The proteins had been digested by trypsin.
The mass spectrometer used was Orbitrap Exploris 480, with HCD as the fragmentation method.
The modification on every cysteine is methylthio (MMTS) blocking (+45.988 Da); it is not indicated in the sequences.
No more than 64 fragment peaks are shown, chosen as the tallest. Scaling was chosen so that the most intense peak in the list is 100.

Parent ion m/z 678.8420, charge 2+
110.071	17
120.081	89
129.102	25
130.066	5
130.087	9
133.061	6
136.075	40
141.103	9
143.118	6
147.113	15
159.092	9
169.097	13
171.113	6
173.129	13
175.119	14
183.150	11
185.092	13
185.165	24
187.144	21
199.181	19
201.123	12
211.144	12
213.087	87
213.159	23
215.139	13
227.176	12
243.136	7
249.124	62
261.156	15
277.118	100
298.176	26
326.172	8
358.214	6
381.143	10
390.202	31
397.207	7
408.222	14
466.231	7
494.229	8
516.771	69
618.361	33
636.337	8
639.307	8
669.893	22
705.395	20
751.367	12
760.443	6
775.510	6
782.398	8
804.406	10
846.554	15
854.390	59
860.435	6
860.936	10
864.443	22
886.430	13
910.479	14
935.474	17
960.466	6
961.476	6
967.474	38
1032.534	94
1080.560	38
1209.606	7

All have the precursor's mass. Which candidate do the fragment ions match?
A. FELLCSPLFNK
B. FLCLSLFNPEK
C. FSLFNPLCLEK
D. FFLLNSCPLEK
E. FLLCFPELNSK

Answer A: FELLCSPLFNK. Totals of matched b and y ions: 11 for A, 3 for B, 2 for C, 3 for D and 3 for E.

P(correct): 99%
Fragment annotation:
| m/z | ion |
|---|---|
| 120.08 | F immonium |
| 129.10 | y1-H2O+ |
| 130.09 | y1-NH3+ |
| 147.11 | y1+ |
| 249.12 | a2+ |
| 261.16 | y2+ |
| 277.12 | b2+ |
| 298.18 | internal SPL |
| 358.21 | internal PLF |
| 390.20 | b3+ |
| 408.22 | y3+ |
| 618.36 | y5+ |
| 705.40 | y6+ |
| 854.39 | y7+ |
| 967.47 | y8+ |
| 1080.56 | y9+ |
| 1209.61 | y10+ |